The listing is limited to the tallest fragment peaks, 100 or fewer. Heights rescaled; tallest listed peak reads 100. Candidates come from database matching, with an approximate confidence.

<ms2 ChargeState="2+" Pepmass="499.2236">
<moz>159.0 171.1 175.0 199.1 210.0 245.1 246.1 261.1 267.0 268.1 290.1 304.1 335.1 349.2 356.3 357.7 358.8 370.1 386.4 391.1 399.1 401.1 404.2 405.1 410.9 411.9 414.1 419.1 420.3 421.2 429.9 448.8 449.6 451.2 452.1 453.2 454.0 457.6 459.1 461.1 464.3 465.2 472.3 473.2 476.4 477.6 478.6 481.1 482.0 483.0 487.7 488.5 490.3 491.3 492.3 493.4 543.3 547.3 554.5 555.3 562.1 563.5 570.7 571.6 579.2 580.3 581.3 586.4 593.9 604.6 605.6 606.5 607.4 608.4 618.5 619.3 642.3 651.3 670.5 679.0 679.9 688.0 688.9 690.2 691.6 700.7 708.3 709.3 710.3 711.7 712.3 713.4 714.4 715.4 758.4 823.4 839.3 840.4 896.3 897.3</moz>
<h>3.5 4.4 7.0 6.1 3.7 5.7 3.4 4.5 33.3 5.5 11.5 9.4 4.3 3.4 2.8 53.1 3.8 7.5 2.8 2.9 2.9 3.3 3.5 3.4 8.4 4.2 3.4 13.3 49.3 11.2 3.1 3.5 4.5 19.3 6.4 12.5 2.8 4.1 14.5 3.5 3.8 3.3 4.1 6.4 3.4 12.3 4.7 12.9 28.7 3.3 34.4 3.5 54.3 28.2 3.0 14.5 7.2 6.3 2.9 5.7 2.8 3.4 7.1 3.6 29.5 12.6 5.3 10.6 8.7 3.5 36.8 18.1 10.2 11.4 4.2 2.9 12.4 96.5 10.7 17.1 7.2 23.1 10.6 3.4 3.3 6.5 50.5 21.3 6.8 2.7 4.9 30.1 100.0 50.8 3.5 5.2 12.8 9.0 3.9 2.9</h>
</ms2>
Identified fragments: b2 = 159.0, y1 = 175.0, b3 = 290.1, y2 = 304.1, b4-H2O = 401.1, b4 = 419.1, y6^2+ = 420.3, y3 = 451.2, y3 isotope = 452.1, prec-H2O^2+ = 490.3, b5 = 547.3, y4 = 579.2, y4 isotope = 580.3, y5 = 708.3, y5 isotope = 709.3, b7 = 823.4, y6 = 839.3, y7 = 896.3
Suggested sequence: TGMEQFER
Posterior probability: 0.99
Next best: none close
Calculated monoisotopic mass: 996.4335 Da
Precursor error: -0.8 ppm
Intensity explained: 25%
Backbone bonds with an ion: 7 of 7
Measured neutral mass: 996.433 Da
Order not shown by the fragments: none

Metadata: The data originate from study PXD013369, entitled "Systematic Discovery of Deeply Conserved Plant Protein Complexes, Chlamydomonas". Sample: Chlamydomonas reinhardtii. The sample: run type: fraction series; strain: UTEX 2337 (cell wall-less); material: whole cells; extract: nuclear extract (CelLytic PN kit); method: size exclusion fractionation (BioSep-SEC-s4000), Orbitrap Fusion; fraction: 14. The proteins underwent trypsin digestion. Expect fragment mass errors of up to 0.5 m/z.